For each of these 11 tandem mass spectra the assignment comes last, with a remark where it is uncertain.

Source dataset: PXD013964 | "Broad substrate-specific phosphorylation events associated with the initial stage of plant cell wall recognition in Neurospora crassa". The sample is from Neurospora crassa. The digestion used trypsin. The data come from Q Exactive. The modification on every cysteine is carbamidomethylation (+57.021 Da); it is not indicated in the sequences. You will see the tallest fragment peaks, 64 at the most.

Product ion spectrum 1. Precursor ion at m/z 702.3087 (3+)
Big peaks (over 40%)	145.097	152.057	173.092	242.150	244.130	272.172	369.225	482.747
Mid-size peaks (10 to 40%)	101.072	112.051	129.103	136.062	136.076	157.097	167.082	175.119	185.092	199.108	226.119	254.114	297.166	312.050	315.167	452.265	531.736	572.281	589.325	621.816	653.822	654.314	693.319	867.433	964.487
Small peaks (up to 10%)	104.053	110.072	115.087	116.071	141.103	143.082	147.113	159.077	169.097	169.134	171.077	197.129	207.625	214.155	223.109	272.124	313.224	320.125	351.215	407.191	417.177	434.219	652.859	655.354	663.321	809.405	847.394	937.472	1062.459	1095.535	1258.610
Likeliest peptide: TAAAPSSYYSAQGYHT[Phospho]PPR
Probability: 0.99
Calculated mass: 2103.9051 Da
Precursor mass error: -0.4 ppm
Order not fixed by the main ion series: T1-A2, P5-T16
Annotated peaks: Q immonium (101.072), H immonium (110.072), internal-AA-CO (115.087), Y immonium (136.076), internal-AP-CO (141.103), internal-AA (143.082), a2 (145.097), internal-PS-CO (157.097), internal-SA (159.077), internal-PS-H2O (167.082), internal-AP (169.097), b2 (173.092), y1 (175.119), internal-PS (185.092), b3-H2O (226.119), b3 (244.130), internal-PSS-H2O (254.114), internal-PSS (272.124), y2 (272.172), b4 (315.167), y3-H2O (351.215), y3 (369.225), y4-H3PO4 (452.265), y5-H3PO4 (589.325), y7-H3PO4 (809.405), y8-H3PO4 (937.472), y10-H3PO4 (1095.535)

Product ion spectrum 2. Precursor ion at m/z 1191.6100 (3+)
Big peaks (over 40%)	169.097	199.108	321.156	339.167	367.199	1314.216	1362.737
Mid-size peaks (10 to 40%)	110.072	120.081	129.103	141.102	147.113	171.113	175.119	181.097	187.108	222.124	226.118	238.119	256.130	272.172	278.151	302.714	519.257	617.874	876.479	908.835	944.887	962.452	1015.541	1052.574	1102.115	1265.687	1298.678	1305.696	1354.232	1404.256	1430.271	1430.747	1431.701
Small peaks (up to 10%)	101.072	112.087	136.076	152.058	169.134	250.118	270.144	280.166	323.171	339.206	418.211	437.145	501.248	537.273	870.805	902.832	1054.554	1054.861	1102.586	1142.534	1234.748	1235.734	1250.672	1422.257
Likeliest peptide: DVPTPAST[Phospho]PPPTEVPETLVQSDNRPRPLVSPAK
Probability: 0.60
Close rivals: DVPT[Phospho]PASTPPPTEVPETLVQSDNRPRPLVSPAK (prob. 0.25); another sequence or form (prob. 0.15)
Annotated peaks, assuming the first: Q immonium (101.072), R-NH3 immonium (112.087), y1-H2O (129.103), y1 (147.113), a2 (187.108), internal-PAS-H2O (238.119), internal-PAS (256.130), internal-TPA (270.144), internal-PTPA (367.199), internal-PAST[Phospho] (437.145), y11^2+ (617.874), y19^2+ (1052.574), y20^2+ (1102.115), y11 (1234.748), y23^2+ (1265.687), y24-NH3^2+ (1305.696), y24^2+ (1314.216), y25-NH3^2+ (1354.232), y25^2+ (1362.737), y26-H3PO4^2+ (1404.256), b26^2+ (1431.701)

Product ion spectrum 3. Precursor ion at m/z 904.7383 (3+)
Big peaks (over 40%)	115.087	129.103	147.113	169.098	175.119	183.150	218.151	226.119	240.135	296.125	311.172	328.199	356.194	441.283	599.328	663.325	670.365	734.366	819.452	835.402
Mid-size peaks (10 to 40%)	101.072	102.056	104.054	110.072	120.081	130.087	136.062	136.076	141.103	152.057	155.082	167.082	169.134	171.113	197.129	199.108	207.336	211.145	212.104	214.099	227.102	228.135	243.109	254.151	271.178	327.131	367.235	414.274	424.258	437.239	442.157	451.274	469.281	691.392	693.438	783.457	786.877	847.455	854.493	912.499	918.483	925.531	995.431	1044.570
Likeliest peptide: S[Phospho]VPSEPST[Phospho]PVAASNPAAAAIAGVM[Oxidation]ANR
Probability: 0.15
Close rivals: S[Phospho]VPSEPSTPVAAS[Phospho]NPAAAAIAGVM[Oxidation]ANR (prob. 0.10); S[Phospho]VPSEPS[Phospho]TPVAASNPAAAAIAGVM[Oxidation]ANR (prob. 0.10); S[Phospho]VPS[Phospho]EPSTPVAASNPAAAAIAGVM[Oxidation]ANR (prob. 0.10); another sequence or form (prob. 0.55)
Annotated peaks, assuming the first: E immonium (102.056), M immonium (104.054), b2-H3PO4 (169.098), y1 (175.119), y6-CH4SO (599.328), y6 (663.325), y7-CH4SO (670.365), y7 (734.366), y9 (918.483)

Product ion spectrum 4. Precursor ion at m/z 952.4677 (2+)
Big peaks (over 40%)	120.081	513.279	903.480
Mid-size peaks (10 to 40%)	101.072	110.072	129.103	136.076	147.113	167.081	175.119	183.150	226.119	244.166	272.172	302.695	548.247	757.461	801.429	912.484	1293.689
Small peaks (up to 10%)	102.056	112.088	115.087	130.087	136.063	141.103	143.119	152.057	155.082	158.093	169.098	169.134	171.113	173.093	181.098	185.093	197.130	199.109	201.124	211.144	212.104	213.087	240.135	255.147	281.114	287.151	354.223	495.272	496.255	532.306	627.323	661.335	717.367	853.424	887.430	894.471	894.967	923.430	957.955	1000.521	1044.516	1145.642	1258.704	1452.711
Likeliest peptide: FREDLPELPIT[Phospho]PPGSR
Probability: 0.90
Calculated mass: 1902.9241 Da
Precursor mass error: -1.7 ppm
Order not fixed by the main ion series: F1-D4, P6-E7, P9-T11, P12-S15
Annotated peaks: E immonium (102.056), R-NH3 immonium (112.088), F immonium (120.081), internal-PG (155.082), y1-NH3 (158.093), y1 (175.119), internal-LP-CO (183.150), internal-LP (211.144), b2-NH3 (287.151), y5-H2O (495.272), y5-NH3 (496.255), y5 (513.279), b4 (548.247), b5 (661.335), b7 (887.430), parent-H3PO4^2+ (903.480), b8 (1000.521), y11-H3PO4 (1145.642), y12-H3PO4 (1258.704), b11-H3PO4 (1293.689)

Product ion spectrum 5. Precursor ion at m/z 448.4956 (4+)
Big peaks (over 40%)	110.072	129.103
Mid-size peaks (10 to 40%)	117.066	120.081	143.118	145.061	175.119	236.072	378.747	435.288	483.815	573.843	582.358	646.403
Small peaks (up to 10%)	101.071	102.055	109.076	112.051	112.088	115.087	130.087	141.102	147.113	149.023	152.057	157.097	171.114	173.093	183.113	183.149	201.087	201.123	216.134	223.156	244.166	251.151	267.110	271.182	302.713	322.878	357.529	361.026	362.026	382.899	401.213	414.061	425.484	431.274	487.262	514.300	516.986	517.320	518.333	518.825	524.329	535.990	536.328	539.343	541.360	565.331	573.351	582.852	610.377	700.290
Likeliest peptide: SGSGIKQS[Phospho]PISKPIRR
Probability: 0.99
Calculated mass: 1789.9564 Da
Precursor mass error: -1.7 ppm
Order not fixed by the main ion series: S1-G2, S3-S8, S11-K12, P13-R15
Annotated peaks: Q immonium (101.071), R-NH3 immonium (112.088), a2 (117.066), b2 (145.061), y1 (175.119), y4^2+ (271.182), y8^3+ (322.878), y6^2+ (378.747), y7^2+ (435.288), y8^2+ (483.815), y4-NH3 (524.329), y4 (541.360), y10-H3PO4^2+ (582.358), y11-H3PO4^2+ (646.403)

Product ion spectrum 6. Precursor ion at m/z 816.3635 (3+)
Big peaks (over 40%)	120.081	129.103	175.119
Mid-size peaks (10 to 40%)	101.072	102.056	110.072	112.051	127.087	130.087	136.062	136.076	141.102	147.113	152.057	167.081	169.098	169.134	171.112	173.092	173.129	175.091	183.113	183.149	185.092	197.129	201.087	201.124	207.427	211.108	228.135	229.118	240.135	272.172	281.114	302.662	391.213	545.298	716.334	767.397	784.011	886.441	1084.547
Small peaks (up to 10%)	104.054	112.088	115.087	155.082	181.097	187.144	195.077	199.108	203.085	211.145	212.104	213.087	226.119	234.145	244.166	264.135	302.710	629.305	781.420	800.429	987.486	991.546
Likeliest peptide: AMGSNQAHSGQLT[Phospho]PTGLSSETHR
Probability: 0.75
Close rivals: AMGSNQAHS[Phospho]GQLTPTGLSSETHR (prob. 0.10); AMGS[Phospho]NQAHSGQLTPTGLSSETHR (prob. 0.05)
Annotated peaks, assuming the first: Q immonium (101.072), E immonium (102.056), M immonium (104.054), H immonium (110.072), R-NH3 immonium (112.088), a2 (175.091), y1 (175.119), b2 (203.085), y5 (629.305), y6 (716.334), y8 (886.441), y9 (987.486), y10 (1084.547)

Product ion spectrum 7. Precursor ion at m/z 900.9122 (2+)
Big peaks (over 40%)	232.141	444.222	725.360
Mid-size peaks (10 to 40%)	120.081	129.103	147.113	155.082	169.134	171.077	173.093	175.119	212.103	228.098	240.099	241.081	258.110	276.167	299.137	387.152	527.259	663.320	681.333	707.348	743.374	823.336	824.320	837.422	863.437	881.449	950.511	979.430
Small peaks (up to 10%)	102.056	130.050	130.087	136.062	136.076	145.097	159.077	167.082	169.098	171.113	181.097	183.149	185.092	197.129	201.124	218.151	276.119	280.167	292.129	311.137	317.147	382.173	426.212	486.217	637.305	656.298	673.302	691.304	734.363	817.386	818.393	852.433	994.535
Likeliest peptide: ATGSTSGFLGVPTT[Phospho]PDGR
Probability: 0.98
Calculated mass: 1799.8091 Da
Precursor mass error: +0.4 ppm
Order not fixed by the main ion series: A1-T2, G3-S4, T5-L9, G10-V11, P12-T14, P15-D16
Annotated peaks: F immonium (120.081), a2 (145.097), b2-H2O (155.082), internal-TG (159.077), internal-VP-CO (169.134), internal-LG (171.113), b2 (173.093), y1 (175.119), internal-VP (197.129), b3-H2O (212.103), y2 (232.141), internal-STS-H2O (258.110), internal-STS (276.119), internal-SGF (292.129), b4-H2O (299.137), b4 (317.147), y4-H2O (426.212), y4 (444.222), y5-H3PO4 (527.259), b8-H2O (691.304), y7-H3PO4 (725.360), y7 (823.336), y9-H3PO4 (881.449), y9 (979.430), y10-H3PO4 (994.535)

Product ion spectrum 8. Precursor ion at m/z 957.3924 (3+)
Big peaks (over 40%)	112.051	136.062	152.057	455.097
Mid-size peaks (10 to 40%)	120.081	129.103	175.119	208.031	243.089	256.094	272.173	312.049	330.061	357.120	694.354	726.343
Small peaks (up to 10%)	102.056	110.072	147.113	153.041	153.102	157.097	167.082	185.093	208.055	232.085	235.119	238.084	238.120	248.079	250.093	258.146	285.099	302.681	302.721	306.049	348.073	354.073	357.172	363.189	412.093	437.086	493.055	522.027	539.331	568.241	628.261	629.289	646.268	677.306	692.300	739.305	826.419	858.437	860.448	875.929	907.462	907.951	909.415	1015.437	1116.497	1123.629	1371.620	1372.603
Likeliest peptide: S[Phospho]GESTASHPTDTFTPSATSSDPHESEK
Probability: 0.65
Close rivals: SGESTASHPTDTFT[Phospho]PSATSSDPHESEK (prob. 0.15); another sequence or form (prob. 0.20)
Annotated peaks, assuming the first: E immonium (102.056), H immonium (110.072), F immonium (120.081), y1-H2O (129.103), y1 (147.113), b3-H3PO4 (256.094), y2-H2O (258.146), b3 (354.073), y3 (363.189), y5 (629.289), y13-H2O^2+ (677.306), y6 (726.343), b8-H3PO4 (739.305), y9 (1015.437), y10 (1116.497), y13 (1371.620)

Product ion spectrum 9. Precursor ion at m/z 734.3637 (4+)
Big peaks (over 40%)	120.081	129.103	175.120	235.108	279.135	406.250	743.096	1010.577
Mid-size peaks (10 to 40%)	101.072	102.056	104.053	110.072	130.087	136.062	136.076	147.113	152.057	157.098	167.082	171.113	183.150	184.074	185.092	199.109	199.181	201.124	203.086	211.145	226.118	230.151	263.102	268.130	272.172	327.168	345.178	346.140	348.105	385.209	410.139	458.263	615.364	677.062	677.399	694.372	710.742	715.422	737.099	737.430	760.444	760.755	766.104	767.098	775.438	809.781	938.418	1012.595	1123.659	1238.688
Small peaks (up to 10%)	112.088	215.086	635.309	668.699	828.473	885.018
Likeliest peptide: DFM[Oxidation]MS[Phospho]PTGSVISRPPLPVDANRPVVR
Probability: 0.60
Close rivals: DFM[Oxidation]MSPTGS[Phospho]VISRPPLPVDANRPVVR (prob. 0.15); DFM[Oxidation]MSPTGSVIS[Phospho]RPPLPVDANRPVVR (prob. 0.10); DFM[Oxidation]MSPT[Phospho]GSVISRPPLPVDANRPVVR (prob. 0.05); another sequence or form (prob. 0.10)
Annotated peaks, assuming the first: M immonium (104.053), R-NH3 immonium (112.088), F immonium (120.081), y1 (175.120), a2 (235.108), b2 (263.102), internal-TGSV (345.178), b3-CH4SO (346.140), y7^2+ (406.250), b3 (410.139), y19^3+ (677.062), y19^3+ isotope (677.399), y20^3+ (710.742), y13^2+ (715.422), y21^3+ (743.096), y15-NH3^2+ (828.473), y16-NH3^2+ (885.018)

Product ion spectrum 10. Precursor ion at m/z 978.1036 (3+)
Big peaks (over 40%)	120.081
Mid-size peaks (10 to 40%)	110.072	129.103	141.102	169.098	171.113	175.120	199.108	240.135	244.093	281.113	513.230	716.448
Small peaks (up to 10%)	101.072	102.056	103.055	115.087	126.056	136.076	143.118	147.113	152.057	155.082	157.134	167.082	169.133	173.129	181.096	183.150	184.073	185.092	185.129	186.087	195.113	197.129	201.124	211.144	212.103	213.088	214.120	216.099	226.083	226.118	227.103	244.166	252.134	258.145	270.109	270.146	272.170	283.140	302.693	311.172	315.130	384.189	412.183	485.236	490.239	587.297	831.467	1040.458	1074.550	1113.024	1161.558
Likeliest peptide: TPANEPPPSHAPEHNS[Phospho]DQDDPLALFR
Probability: 0.85
Close rivals: TPANEPPPS[Phospho]HAPEHNSDQDDPLALFR (prob. 0.05)
Calculated mass: 2931.2825 Da
Precursor mass error: +2.2 ppm
Order not fixed by the main ion series: T1-P2, P6-D17, Q18-D19, P21-F25
Annotated peaks, assuming the first: Q immonium (101.072), E immonium (102.056), H immonium (110.072), F immonium (120.081), internal-PA-CO (141.102), internal-LA-CO (157.134), internal-PS-H2O (167.082), internal-PA (169.098), a2 (171.113), y1 (175.120), b2-H2O (181.096), internal-PL-CO (183.150), internal-PS (185.092), internal-LA (185.129), internal-AN (186.087), internal-PP (195.113), b2 (199.108), internal-PL (211.144), internal-DP (213.088), internal-NE-CO (216.099), internal-NE-H2O (226.083), internal-EP (227.103), internal-NE (244.093), b3-H2O (252.134), b3 (270.146), internal-PAN (283.140), internal-ANE (315.130), b4 (384.189), internal-PANE (412.183), a5 (485.236), internal-PPSHA (490.239), b5 (513.230), internal-PPPSHA (587.297), y6 (716.448), y7 (831.467), y9 (1074.550), y20-H3PO4^2+ (1113.024), y21-H3PO4^2+ (1161.558)

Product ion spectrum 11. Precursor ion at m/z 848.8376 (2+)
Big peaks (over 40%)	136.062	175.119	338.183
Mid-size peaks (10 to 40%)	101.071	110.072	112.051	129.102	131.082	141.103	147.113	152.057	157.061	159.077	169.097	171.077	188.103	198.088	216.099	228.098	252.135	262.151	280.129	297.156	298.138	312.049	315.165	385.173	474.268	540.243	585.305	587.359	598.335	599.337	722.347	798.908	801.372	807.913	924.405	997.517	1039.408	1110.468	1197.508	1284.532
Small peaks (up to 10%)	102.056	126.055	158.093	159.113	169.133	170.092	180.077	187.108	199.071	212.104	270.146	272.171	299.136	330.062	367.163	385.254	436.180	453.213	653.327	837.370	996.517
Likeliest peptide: QSVSSADSDS[Phospho]LSDYR
Probability: 0.90
Close rivals: QSVSSADS[Phospho]DSLSDYR (prob. 0.05)
Calculated mass: 1695.6625 Da
Precursor mass error: -1.1 ppm
Order not fixed by the main ion series: Q1-S2, S4-S10
Annotated peaks, assuming the first: a1 (101.071), internal-SA-CO (131.082), y1-NH3 (158.093), internal-SA (159.077), internal-SV-CO (159.113), internal-SV-H2O (169.097), y1 (175.119), internal-SV (187.108), a2 (188.103), b2-H2O (198.088), b2-NH3 (199.071), b2 (216.099), b3-H2O (297.156), b3-NH3 (298.138), b3 (315.165), y2 (338.183), b4-NH3 (385.173), y3-NH3 (436.180), y3 (453.213), y4 (540.243), y5 (653.327), y6-H3PO4 (722.347), y7-H3PO4 (837.370), y8-H3PO4 (924.405), y10-H3PO4 (1110.468), y11-H3PO4 (1197.508), y12-H3PO4 (1284.532)